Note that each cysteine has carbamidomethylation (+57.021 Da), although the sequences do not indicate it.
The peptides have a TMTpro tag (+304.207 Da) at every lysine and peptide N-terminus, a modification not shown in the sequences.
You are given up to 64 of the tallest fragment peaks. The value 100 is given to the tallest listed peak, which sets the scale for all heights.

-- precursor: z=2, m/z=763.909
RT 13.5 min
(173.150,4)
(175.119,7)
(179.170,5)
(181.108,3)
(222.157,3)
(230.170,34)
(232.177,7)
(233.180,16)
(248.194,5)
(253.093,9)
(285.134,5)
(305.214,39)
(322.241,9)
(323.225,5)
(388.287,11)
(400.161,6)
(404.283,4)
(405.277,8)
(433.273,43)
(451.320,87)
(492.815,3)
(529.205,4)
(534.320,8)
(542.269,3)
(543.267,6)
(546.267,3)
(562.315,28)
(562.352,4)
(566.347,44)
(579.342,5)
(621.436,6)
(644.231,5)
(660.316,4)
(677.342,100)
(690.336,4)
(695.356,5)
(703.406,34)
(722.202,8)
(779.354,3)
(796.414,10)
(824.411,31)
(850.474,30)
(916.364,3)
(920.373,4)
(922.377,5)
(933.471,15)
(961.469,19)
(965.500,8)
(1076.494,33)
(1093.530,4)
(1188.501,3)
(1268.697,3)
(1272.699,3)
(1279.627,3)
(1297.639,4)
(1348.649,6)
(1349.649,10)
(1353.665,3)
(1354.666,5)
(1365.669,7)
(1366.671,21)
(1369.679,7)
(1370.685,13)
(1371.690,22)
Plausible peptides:
  QEDFHDK (99%)
Modified residues: only the fixed ones; Bond coverage: 6 of 6; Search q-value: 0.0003; Source protein: YLP motif-containing protein 1 (Ylpm1, A0A0G2JYQ3); Location: 1038-1044; Measured neutral mass: 1525.803 Da
Peak annotations: [(451.320, "y1"), (566.347, "y2"), (703.406, "y3"), (850.474, "y4"), (965.500, "y5"), (433.273, "b1"), (562.315, "b2"), (677.342, "b3"), (824.411, "b4"), (961.469, "b5"), (1076.494, "b6"), (660.316, "b3-NH3"), (405.277, "a1"), (534.320, "a2"), (796.414, "a4"), (933.471, "a5"), (253.093, "internal-HD"), (285.134, "internal-FH"), (400.161, "internal-DFH"), (529.205, "internal-EDFH"), (305.214, "tag ion")]

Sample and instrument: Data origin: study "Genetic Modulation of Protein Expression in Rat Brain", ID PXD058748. Sample origin: Rattus norvegicus. Conditions of this sample: material: whole brain. The proteins underwent trypsin digestion. MS2 spectra: HCD, acquired on Orbitrap Fusion.